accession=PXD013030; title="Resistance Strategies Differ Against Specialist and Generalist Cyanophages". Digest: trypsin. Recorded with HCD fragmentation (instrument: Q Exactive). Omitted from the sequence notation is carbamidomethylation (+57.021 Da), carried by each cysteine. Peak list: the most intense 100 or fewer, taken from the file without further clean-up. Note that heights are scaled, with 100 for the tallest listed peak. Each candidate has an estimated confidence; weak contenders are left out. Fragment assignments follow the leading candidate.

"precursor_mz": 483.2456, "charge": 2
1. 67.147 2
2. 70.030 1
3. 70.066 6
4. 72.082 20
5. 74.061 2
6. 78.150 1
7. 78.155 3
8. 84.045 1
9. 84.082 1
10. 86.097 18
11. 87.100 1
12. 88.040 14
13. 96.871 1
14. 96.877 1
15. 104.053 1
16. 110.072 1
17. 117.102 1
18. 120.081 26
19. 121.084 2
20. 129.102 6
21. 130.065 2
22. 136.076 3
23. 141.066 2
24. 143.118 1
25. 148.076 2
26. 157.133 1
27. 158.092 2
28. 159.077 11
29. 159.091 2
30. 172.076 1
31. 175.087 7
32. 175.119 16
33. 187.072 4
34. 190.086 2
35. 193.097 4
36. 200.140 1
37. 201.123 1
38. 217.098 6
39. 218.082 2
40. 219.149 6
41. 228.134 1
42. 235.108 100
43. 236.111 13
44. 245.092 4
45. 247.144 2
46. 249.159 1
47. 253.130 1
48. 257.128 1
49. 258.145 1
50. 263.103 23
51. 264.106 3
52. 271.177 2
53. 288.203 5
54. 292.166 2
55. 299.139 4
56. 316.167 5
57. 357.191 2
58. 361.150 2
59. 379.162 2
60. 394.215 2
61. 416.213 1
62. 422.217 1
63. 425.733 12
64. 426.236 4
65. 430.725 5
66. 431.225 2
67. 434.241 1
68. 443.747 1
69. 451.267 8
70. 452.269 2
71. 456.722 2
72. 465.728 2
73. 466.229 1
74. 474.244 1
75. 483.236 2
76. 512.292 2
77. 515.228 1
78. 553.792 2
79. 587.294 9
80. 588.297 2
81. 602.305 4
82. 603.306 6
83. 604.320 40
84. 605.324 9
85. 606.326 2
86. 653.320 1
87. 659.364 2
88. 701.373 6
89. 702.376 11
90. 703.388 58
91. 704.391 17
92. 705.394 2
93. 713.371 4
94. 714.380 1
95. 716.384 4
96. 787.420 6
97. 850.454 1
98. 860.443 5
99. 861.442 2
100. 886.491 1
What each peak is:
175.12: y1 +R
288.20: y2 +L
451.27: y3 +Y
604.32: y4 +H[+15.9949]
703.39: y5 +V
850.45: y6 +F
425.73: y6(2+)
263.10: b2 +DF
515.23: b4 +VH[+15.9949]
158.09: y1-17
271.18: y2-17
434.24: y3-17
587.29: y4-17
245.09: b2-18
88.04: a1
235.11: a2
474.24: parent-18(2+)
219.15: internal-FV-28
247.14: internal-FV
253.13: internal-VH[+15.9949]
72.08: V immonium
86.10: L/I immonium
110.07: H immonium
120.08: F immonium
136.08: Y immonium
87.10: L/I immonium 13C
121.08: F immonium 13C
236.11: a2 13C
264.11: b2 13C
426.24: y6(2+) 13C
452.27: y3 13C
588.30: y4-17 13C
605.32: y4 13C
606.33: y4 13C2
704.39: y5 13C
705.39: y5 13C2
Peptide call: DFVH[+15.9949]YLR
Probability correct: 0.90
PTMs: oxidation on H4
Calculated monoisotopic mass: 964.4767 Da
Mass error: -0.0 ppm
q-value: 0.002
Precursor neutral mass: 964.477 Da
Order not shown by the fragments: none